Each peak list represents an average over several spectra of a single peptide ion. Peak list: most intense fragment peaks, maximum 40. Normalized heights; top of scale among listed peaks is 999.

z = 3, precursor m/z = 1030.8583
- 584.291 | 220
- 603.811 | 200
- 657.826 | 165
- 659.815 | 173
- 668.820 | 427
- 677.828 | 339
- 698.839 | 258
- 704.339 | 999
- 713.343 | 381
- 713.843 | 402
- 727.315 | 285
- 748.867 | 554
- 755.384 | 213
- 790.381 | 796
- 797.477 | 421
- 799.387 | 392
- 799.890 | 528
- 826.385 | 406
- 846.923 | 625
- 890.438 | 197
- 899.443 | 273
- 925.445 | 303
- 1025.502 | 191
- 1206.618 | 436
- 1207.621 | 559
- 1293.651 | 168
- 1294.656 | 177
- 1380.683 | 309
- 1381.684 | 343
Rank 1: SPPPPPPPPSQSSTAATISSPLAVVC[Carbamidomethyl]SFWK
Confidence: toss-up
What each peak is: 727.315: y5+ | 826.385: y6+ +V | 925.445: y7+ +V | 1206.618: y10+ +PLA | 603.811: y10++ | 1293.651: y11+ +S | 1380.683: y12+ +S | 1207.621: y10+ M+1 | 1294.656: y11+ M+1 | 1381.684: y12+ M+1

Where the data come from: Sample species: Zea mays. Peptide fragmentation: CID.